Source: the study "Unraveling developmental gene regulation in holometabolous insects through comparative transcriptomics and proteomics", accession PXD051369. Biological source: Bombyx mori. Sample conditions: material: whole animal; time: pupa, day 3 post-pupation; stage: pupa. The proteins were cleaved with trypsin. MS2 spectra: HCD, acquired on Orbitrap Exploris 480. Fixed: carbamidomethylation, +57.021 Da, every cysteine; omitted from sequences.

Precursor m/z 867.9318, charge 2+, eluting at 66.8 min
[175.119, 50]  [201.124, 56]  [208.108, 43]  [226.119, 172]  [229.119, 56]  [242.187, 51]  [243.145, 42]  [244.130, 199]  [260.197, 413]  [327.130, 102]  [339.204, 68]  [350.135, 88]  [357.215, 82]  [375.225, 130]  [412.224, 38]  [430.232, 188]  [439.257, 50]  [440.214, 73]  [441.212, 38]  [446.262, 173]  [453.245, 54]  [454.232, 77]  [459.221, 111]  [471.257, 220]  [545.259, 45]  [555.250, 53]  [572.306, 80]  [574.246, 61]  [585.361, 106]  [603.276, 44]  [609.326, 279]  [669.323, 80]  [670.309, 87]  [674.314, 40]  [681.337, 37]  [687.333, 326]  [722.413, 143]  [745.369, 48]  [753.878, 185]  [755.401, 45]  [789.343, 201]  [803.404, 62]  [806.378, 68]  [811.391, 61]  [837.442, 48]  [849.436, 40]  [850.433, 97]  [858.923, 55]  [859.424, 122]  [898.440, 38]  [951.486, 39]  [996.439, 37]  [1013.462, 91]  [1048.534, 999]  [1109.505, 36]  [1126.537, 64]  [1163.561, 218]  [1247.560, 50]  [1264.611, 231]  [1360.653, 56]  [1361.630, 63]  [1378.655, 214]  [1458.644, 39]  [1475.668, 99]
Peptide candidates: {"LDKNTDPNDIYADLK": "almost certain"}
Monoisotopic mass: 1733.8472 Da | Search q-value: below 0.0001 | Observed mass: 1733.849 Da | Residues whose order the peaks leave open: L14-K15
Identified fragments: 1048.53 = y9, 260.20 = y2, 687.33 = b6, 609.33 = y5, 1264.61 = y11, 471.26 = b4, 1163.56 = y10, 1378.66 = y12, 244.13 = internal-DK, 753.88 = y13²⁺, 446.26 = y4, 722.41 = y6, 375.23 = y3, 859.42 = precursor-NH3²⁺, 459.22 = internal-DKNT, 327.13 = internal-DPN, 1475.67 = b13, 1013.46 = b9, 350.14 = internal-YAD, 670.31 = b6-NH3, 357.22 = b3, 572.31 = b5, 669.32 = b6-H2O, 454.23 = b4-NH3, 440.21 = internal-PNDI, 339.20 = b3-H2O, 1126.54 = b10, 1361.63 = y12-NH3, 811.39 = y14²⁺, 229.12 = b2, 1360.65 = b12, 201.12 = a2, 858.92 = precursor-H2O²⁺, 453.25 = b4-H2O, 242.19 = y2-H2O, 745.37 = y13-NH3²⁺, 837.44 = y7, 603.28 = internal-PNDIY, 243.15 = internal-KN, 674.31 = internal-PNDIYA, 951.49 = y8, 1458.64 = b13-NH3, 996.44 = b9-NH3, 1109.51 = b10-NH3